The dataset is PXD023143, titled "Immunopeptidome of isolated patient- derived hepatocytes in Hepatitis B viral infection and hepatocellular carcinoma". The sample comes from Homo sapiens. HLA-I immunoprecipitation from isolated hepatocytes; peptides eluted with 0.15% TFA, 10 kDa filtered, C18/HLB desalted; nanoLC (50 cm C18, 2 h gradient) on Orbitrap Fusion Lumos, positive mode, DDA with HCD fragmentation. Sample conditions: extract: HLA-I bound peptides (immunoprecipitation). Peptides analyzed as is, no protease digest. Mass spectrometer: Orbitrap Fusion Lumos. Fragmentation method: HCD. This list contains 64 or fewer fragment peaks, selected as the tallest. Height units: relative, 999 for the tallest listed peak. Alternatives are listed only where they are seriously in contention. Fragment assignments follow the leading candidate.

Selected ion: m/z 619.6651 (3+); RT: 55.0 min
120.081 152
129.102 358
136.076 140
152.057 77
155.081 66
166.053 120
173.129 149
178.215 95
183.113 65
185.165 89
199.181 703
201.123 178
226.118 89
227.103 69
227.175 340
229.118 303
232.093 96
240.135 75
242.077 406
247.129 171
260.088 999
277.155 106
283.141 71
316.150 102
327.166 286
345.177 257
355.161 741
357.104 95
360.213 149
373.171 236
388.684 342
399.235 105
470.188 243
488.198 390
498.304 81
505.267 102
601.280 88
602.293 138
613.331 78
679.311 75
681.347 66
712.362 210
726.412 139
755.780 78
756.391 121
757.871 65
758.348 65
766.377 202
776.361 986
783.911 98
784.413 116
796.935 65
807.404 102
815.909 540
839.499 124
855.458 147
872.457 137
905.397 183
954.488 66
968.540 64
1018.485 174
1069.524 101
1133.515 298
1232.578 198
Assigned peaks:
166.053 y1
199.181 a2
201.123 y2-CH4SO
227.175 b2
388.684 y6++
399.235 int VGNK
679.311 y5
712.362 y6-CH4SO
758.348 y6-H2O
766.377 y13++
776.361 y6
783.911 y14-CH4SO++
784.413 y14-CH4SO++ isotope
796.935 b14++
815.909 y14++
839.499 b8
872.457 y15++
905.397 y7
954.488 y8-CH4SO
1018.485 y8
1133.515 y9
1232.578 y10
Peptide: ILVGNKVDLEPEREVM[Oxidation] (confident, 99%)
Modified residues: oxidation on M16; Molecular formula: C80H137N21O27S; Calculated mass: 1855.9713 Da; Error: +1.1 ppm; Share of listed intensity explained: 42%; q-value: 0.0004; Protein match: Ras-related protein Rap-2c (RAP2C, Q9Y3L5); Residues: 112-127; Order not fixed by the main ion series: G4-K6, E12-E14